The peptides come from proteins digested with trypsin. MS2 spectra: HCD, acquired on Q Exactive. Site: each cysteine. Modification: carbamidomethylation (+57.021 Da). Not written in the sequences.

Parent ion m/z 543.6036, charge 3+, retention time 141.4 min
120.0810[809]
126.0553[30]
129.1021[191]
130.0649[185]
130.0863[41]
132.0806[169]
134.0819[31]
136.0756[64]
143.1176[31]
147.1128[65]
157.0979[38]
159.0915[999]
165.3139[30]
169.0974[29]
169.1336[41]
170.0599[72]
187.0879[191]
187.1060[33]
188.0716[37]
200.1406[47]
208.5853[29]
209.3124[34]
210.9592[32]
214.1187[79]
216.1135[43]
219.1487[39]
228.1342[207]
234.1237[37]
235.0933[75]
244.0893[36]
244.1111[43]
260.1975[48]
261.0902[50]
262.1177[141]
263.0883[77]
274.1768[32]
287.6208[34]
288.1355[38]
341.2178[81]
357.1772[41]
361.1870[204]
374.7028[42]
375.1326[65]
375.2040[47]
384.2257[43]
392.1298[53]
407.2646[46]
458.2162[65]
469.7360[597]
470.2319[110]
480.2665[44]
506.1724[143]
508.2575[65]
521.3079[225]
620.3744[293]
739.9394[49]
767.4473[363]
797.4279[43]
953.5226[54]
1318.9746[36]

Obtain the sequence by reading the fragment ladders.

The neutral mass of the precursor (m/z 543.6036, 3+) is 1627.789 Da.

With water plus a proton (19.018) as the starting point, the y ladder from the C-terminus reads:
y1 147.1128: +128.0950 = K
y2 260.1975: +113.0847 = L/I
y3 407.2646: +147.0671 = F
y4 521.3079: +114.0433 = N
y5 620.3744: +99.0665 = V
y6 767.4473: +147.0729 = F
y7 953.5226: +186.0753 = W
Spacing between the final y ion and MH+: 675.27 = an unresolved gap

Start at 1.007 (a proton) and follow the b series from the N-terminus:
b2 263.0883: +262.0810 = tentatively D + F, or D + M(+15.99), or M + M, order unknown
b3 392.1298: +129.0415 = E
b4 506.1724: +114.0426 = N

From b 506.1724, y 953.5226 and the neutral mass: 170.11 = tentatively A + V, or G + L/I, order unknown

These steps get as far as {262.0810}EN{170.11}WFVNFLK, leaving the gaps open. Read L as L or I.

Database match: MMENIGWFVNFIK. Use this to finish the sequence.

The gap of 262.0810 is MM, calculated 262.081.
The gap of 170.11 is IG, calculated 170.106.
Total: 1627.789 Da calculated, 1627.789 Da from the precursor.

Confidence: very high, 99%
Ion assignments: 159.0915 is immonium W, 120.0810 is immonium F, 767.4473 is y6, 620.3744 is y5, 521.3079 is y4, 228.1342 is internal NI, 361.1870 is internal FVN, 129.1021 is y1-H2O, 506.1724 is b4, 262.1177 is internal NF, 214.1187 is internal VN, 263.0883 is b2, 235.0933 is a2, 147.1128 is y1, 375.1326 is internal MEN, 508.2575 is internal FVNF, 953.5226 is y7, 392.1298 is b3, 261.0902 is internal ME, 260.1975 is y2, 200.1406 is internal NI-CO, 375.2040 is internal NFI, 407.2646 is y3, 384.2257 is y6++, 357.1772 is internal ENI, 130.0863 is y1-NH3, 234.1237 is internal NF-CO